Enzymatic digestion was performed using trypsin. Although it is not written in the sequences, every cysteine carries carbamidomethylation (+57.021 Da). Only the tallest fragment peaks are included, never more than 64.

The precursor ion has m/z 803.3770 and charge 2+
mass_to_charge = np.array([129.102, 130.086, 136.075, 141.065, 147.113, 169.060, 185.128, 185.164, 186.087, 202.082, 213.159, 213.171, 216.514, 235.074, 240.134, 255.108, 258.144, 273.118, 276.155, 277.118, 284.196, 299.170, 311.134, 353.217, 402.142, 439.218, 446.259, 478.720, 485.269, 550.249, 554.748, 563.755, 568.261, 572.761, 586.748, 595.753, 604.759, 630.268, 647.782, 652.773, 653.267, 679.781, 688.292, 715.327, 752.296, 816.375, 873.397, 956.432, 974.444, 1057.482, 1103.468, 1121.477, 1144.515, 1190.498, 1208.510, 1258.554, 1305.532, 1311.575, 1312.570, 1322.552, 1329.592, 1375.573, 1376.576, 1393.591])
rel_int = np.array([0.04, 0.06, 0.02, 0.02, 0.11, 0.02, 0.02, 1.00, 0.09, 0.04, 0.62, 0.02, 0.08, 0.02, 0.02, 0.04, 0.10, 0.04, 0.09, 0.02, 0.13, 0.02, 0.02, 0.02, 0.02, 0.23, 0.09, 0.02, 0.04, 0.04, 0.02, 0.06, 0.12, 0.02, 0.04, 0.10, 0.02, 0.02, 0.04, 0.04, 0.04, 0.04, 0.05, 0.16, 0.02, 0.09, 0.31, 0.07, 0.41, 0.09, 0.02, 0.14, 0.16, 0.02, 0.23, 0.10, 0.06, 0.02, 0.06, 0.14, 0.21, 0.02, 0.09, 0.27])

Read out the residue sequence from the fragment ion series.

The uncharged mass of the precursor at m/z 803.3770 (2+) is 1604.739 Da.

From a start of water plus a proton (19.018), the y ions read from the C-terminal end:
y1 147.113: +128.095 = K
y2 276.155: +129.042 = E
y3 439.218: +163.063 = Y
y4 568.261: +129.043 = E
y5 715.327: +147.066 = F
y6 816.375: +101.048 = T
y7 873.397: +57.022 = G
y8 974.444: +101.047 = T
y9 1121.477: +147.033 = M(+15.99)
y10 1208.510: +87.033 = S
y11 1322.552: +114.042 = N
y12 1393.591: +71.039 = A
What is left from the last y ion to MH+: 212.16 = a gap that may be L/I + V (this step gives no order)

Start at 1.007 (a proton) and follow the b series from the N-terminus:
b2 213.159: +212.152 = a gap that may be L/I + V (this step gives no order)
b3 284.196: +71.037 = A
b5 485.269: +201.073 = a gap that may be N + S (this step gives no order)

That gives {212.152}ANSM(+15.99)TGTFEYEK; these steps do not settle the rest.

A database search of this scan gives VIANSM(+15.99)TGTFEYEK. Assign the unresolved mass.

VI accounts for the 212.152 gap (calc. 212.152).
Peptide mass: 1604.739 Da (calculated).

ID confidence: 0.99
Ion assignments:
129.102  y1-H2O
130.086  y1-NH3
136.075  imm. Y
147.113  y1
185.128  internal IA
185.164  a2
186.087  internal AN
202.082  internal NS
213.159  b2
235.074  internal SM(+15.99)
255.108  internal ANS-H2O
258.144  y2-H2O
273.118  internal ANS
276.155  y2
277.118  internal FE
284.196  b3
299.170  internal IAN
439.218  y3
478.720  y8-H2O(2+)
485.269  b5
550.249  y4-H2O
568.261  y4
572.761  y10-CH4SO(2+)
595.753  y10-H2O(2+)
604.759  y10(2+)
652.773  y11-H2O(2+)
653.267  y11-NH3(2+)
688.292  y12-H2O(2+)
715.327  y5
816.375  y6
873.397  y7
956.432  y8-H2O
974.444  y8
1057.482  y9-CH4SO
1103.468  y9-H2O
1121.477  y9
1144.515  y10-CH4SO
1190.498  y10-H2O
1208.510  y10
1258.554  y11-CH4SO
1305.532  y11-NH3
1322.552  y11
1329.592  y12-CH4SO
1375.573  y12-H2O
1376.576  y12-NH3
1393.591  y12